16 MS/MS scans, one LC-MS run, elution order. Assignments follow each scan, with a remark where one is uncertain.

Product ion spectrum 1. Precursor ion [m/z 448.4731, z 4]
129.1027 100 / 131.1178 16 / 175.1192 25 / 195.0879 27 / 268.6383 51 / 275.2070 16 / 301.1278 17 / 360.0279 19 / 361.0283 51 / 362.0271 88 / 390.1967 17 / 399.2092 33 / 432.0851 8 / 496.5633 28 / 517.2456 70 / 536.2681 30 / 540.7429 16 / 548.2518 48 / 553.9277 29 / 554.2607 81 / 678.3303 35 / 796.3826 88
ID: LQGHFKAN(deam)DKDHHSR - 0.90
Stretches of unproven order: L1-Q2, G3-H4, F5-K6, A7-D9, K10-D11, H13-S14
Peak assignments: 175.1192 y1, 268.6383 y4 2+, 390.1967 y6 2+, 399.2092 y3, 517.2456 y13 3+, 536.2681 y4, 540.7429 y9 2+, 678.3303 y11 2+

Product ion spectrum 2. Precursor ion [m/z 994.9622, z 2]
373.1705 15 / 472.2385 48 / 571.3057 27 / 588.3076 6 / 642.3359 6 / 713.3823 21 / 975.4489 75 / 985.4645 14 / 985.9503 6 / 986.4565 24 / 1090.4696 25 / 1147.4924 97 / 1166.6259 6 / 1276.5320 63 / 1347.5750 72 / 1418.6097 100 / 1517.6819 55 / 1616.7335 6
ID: DKEVVAAEGN(deam)GTNDEAVNR - 0.98
Stretches of unproven order: D1-E3, G11-D14, E15-R19
Peak assignments: 373.1705 b3, 472.2385 b4, 571.3057 b5, 588.3076 y5, 642.3359 b6, 713.3823 b7, 975.4489 y9, 985.9503 parent-H2O 2+, 986.4565 parent-NH3 2+, 1090.4696 y10, 1147.4924 y11, 1276.5320 y12, 1347.5750 y13, 1418.6097 y14, 1517.6819 y15, 1616.7335 y16

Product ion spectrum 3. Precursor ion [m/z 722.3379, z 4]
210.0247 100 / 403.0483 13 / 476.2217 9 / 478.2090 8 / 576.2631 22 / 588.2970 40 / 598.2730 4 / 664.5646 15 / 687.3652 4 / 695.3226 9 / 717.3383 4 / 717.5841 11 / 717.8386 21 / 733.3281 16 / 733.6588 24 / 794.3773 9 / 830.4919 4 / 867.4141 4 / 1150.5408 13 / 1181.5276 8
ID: NDQRKGDHAEPTTHFGYQDVPESQK at M+2 - 0.90
Stretches of unproven order: N1-H8, A9-E10, P11-T13, G16-D19, P21-K25
Peak assignments: 476.2217 b8 2+, 576.2631 b10 2+, 588.2970 y5, 687.3652 y6, 717.3383 parent-H2O 4+, 717.5841 parent-NH3 4+, 717.8386 y12 2+, 733.3281 b19 3+, 733.6588 b19 3+ iso1, 794.3773 b14 2+, 867.4141 y15 2+, 1150.5408 y10

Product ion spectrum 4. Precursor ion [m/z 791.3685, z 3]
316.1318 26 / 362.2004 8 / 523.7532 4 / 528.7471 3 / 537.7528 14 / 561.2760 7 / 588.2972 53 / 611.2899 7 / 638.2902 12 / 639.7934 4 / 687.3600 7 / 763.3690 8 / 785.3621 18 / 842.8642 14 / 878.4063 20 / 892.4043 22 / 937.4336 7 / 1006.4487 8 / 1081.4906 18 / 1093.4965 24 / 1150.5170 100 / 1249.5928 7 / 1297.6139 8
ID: KGDHAEPTTHFGYQDVPESQK at M+1 - 0.90
Stretches of unproven order: K1-E6, P7-T9, Y13-Q14, P17-E18, S19-K21
Peak assignments: 362.2004 y3, 528.7471 b10-H2O 2+, 537.7528 b10 2+, 588.2972 y5, 611.2899 b11 2+, 638.2902 b6, 639.7934 b12 2+, 687.3600 y6, 785.3621 b14 2+, 842.8642 b15 2+, 892.4043 b16 2+, 937.4336 b9, 1093.4965 y9, 1150.5170 y10, 1297.6139 y11

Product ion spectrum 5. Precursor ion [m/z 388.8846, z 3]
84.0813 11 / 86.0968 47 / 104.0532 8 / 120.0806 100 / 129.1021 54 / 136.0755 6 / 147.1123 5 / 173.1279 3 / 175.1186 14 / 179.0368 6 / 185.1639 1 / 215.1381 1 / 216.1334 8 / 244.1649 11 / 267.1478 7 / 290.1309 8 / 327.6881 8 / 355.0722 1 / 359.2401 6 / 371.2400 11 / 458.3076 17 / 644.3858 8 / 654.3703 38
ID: FFSKPWPVR at M+1 - 0.60
Peak assignments: 84.0813 imm. K-NH3, 120.0806 imm. F, 175.1186 y1, 216.1334 int SK, 267.1478 a2, 327.6881 y5 2+, 371.2400 y3, 654.3703 y5

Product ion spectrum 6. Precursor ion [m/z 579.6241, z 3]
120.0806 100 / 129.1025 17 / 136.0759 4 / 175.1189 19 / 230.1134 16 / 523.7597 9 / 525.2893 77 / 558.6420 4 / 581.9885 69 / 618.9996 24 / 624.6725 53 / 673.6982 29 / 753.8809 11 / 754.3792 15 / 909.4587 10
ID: TQALFEHNFTC(cam)IVR at M+1 - 0.90
Stretches of unproven order: T1-Q2, A3-E6, N8-V13
Peak assignments: 120.0806 imm. F, 175.1189 y1, 230.1134 b2, 523.7597 y8 2+, 753.8809 y12 2+, 754.3792 y12 2+ iso1, 909.4587 y7

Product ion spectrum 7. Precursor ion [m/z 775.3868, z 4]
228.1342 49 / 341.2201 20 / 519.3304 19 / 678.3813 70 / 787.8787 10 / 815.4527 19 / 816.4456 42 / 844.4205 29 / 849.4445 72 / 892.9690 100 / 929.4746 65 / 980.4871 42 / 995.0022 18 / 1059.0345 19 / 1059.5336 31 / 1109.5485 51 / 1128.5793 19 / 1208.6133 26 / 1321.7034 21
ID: LAHDGDSKDGSIHIQLLGMQMGNPYVATK at M+2 - 0.90
Stretches of unproven order: L1-Q15, L17-G18, G22-N23, P24-K29
Peak assignments: 678.3813 y6, 787.8787 b15 2+, 844.4205 b16 2+, 849.4445 y8, 929.4746 b18 2+, 980.4871 y9, 995.0022 b19 2+, 1059.0345 b20 2+, 1059.5336 b20 2+ iso1

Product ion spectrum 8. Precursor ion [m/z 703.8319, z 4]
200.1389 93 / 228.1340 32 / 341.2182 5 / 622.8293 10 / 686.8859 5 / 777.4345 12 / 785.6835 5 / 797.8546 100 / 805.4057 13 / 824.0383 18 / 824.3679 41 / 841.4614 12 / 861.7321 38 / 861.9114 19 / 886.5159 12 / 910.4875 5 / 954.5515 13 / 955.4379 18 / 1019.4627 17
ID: NLLDMSVEWKPTSADNETFEGRDR at M+2 - 0.90
Stretches of unproven order: N1-L2, M5-V7, E8-W9, P11-R24
Peak assignments: 200.1389 a2, 228.1340 b2, 341.2182 b3, 785.6835 y20 3+, 797.8546 y14 2+, 824.0383 y21 3+, 824.3679 y21 3+ iso1, 861.7321 y22 3+, 861.9114 y15 2+, 1019.4627 y17 2+

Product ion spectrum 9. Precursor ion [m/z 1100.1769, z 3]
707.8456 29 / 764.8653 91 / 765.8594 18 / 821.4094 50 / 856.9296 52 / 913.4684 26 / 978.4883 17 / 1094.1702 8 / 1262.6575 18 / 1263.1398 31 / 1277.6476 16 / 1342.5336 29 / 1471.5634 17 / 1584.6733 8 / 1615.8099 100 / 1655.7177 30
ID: RQMTTIFGDNIHNIAIEGNFDDC(cam)QEMVK at M+2 - 0.45; or RQMTTLFGDNIHNIAIEGNFDDC(cam)QEMVK at M+2 - 0.45
Peak assignments under the best match: 707.8456 b12 2+, 764.8653 b13 2+, 821.4094 b14 2+, 856.9296 b15 2+, 913.4684 b16 2+, 1342.5336 y11, 1471.5634 y12, 1584.6733 y13, 1655.7177 y14

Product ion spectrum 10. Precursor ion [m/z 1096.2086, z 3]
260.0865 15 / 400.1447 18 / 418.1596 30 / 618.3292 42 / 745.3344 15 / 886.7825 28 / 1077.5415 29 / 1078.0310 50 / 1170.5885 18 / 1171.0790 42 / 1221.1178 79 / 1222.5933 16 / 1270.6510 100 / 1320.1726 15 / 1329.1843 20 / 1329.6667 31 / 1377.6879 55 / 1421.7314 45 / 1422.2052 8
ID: SASGDIDVVTSVGNLAYFEQQQSAAKPDKMK at M+2 - 0.90
Stretches of unproven order: S1-D5, S11-V12, G13-K26, P27-K31
Peak assignments: 260.0865 int SGD, 400.1447 b5-H2O, 418.1596 b5, 618.3292 y5, 745.3344 b8, 1077.5415 y19 2+, 1170.5885 y21 2+, 1221.1178 y22 2+, 1270.6510 y23 2+, 1320.1726 y24 2+, 1377.6879 y25 2+

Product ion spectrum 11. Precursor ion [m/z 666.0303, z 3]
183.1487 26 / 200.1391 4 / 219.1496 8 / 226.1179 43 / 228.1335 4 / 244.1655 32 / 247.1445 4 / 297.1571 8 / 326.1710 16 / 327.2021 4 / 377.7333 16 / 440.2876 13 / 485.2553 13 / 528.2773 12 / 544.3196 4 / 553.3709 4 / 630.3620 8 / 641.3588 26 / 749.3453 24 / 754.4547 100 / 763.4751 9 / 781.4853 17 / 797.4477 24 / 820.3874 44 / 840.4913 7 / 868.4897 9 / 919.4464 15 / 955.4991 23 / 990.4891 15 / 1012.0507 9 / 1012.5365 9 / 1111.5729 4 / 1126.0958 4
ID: QVVLILDPQAVASADMTPK - 0.85
Stretches of unproven order: Q1-V2, L6-D7, P8-Q9, S13-T17, P18-K19
Peak assignments: 200.1391 a2, 228.1335 b2, 244.1655 y2, 297.1571 int PQA, 326.1710 int LDP, 327.2021 b3, 440.2876 b4, 553.3709 b5, 749.3453 y7, 763.4751 b7-H2O, 781.4853 b7, 820.3874 y8, 919.4464 y9, 990.4891 y10

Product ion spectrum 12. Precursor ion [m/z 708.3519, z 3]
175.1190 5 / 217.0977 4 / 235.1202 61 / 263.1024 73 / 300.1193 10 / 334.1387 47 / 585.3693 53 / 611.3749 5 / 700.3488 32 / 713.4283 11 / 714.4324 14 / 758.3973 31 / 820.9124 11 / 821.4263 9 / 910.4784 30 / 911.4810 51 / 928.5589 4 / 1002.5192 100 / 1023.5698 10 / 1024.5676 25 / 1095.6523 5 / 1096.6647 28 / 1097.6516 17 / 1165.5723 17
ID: FDAFAGLPHYPFPGGQMLR at M+2 - 0.90
Stretches of unproven order: F1-D2, A5-L7, P8-H9, P11-F12, P13-L18
Peak assignments: 175.1190 y1, 235.1202 int PH, 263.1024 b2, 334.1387 b3, 700.3488 y12 2+, 758.3973 y7, 820.9124 y15 2+, 1002.5192 y9, 1165.5723 y10

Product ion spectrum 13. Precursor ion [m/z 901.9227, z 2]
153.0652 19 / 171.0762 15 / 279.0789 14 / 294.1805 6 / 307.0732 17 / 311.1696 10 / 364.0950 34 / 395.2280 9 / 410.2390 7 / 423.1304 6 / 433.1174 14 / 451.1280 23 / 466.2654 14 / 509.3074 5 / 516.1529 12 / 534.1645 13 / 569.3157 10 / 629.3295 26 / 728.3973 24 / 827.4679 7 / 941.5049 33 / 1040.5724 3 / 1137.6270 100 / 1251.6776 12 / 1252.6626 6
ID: C(pyrocam)YGSTNPVNVVYATFK - 0.75
Peak assignments: 279.0789 a2, 294.1805 y2, 307.0732 b2, 311.1696 int NPV, 364.0950 b3, 395.2280 y3, 410.2390 int PVNV, 423.1304 a4, 433.1174 b4-H2O, 451.1280 b4, 466.2654 y4, 509.3074 int PVNVV, 534.1645 b5-H2O, 569.3157 y10 2+, 629.3295 y5, 728.3973 y6, 827.4679 y7, 941.5049 y8, 1040.5724 y9, 1137.6270 y10, 1251.6776 y11

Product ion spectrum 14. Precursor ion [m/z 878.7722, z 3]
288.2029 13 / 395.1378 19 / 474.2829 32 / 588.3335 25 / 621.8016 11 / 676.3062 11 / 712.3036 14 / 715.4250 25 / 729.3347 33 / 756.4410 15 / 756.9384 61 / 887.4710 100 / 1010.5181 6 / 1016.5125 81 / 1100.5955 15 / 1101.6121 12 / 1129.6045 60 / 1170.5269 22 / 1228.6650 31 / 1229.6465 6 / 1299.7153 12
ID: LNGGC(cam)QVPIAC(cam)YAVLEGDQLWLR at M+2 - 0.99
Stretches of unproven order: L1-V7, P8-A10, G17-D18, Q19-L20, L22-R23
Peak assignments: 288.2029 y2, 395.1378 int AC(cam)Y, 474.2829 y3, 712.3036 b7-NH3, 715.4250 y5, 729.3347 b7, 887.4710 y7, 1010.5181 b10, 1016.5125 y8, 1129.6045 y9, 1170.5269 b11, 1228.6650 y10, 1299.7153 y11

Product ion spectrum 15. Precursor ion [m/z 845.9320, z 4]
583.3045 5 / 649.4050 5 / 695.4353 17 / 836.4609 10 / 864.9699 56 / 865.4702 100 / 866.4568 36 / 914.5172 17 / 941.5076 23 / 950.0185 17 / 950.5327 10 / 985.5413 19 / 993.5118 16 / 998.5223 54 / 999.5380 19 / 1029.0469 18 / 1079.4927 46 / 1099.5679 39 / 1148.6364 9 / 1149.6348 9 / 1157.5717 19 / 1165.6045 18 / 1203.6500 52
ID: AFVDWSGNC(cam)GNLSAAVGSFAISSGLVDPARVPR at M+3 - 0.50
Peak assignments: 695.4353 y6, 836.4609 y16 2+, 864.9699 y17 2+, 865.4702 y17 2+ iso1, 914.5172 y18 2+, 941.5076 y19-NH3 2+, 950.0185 y19 2+, 985.5413 y20 2+, 1029.0469 y21 2+, 1148.6364 y11-H2O, 1149.6348 y11-NH3

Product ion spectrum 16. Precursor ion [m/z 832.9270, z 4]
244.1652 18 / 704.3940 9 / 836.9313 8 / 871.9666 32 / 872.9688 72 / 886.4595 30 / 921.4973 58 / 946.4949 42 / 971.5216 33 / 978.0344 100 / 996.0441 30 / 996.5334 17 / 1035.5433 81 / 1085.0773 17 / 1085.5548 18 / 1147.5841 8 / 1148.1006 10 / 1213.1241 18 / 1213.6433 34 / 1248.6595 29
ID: GMGGAMDLVAGADNIIVTMTHASKDGESKLLPK at M+1 - 0.60
Peak assignments: 244.1652 y2, 871.9666 y16 2+, 921.4973 y17 2+, 978.0344 y18 2+, 1213.1241 y23 2+, 1248.6595 y24 2+

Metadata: The sample derives from Pseudomonas putida KT2440. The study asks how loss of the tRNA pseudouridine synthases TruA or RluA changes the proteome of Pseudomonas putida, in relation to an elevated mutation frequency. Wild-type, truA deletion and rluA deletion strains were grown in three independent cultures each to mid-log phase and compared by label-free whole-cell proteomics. Conditions of this sample: strain: PaW85 (KT2440 isogenic); material: whole cells; genotype: truA deletion; medium: M9 glucose + casamino acids; time: mid-log phase. Proteolysis: trypsin. The spectra were recorded on LTQ Orbitrap XL.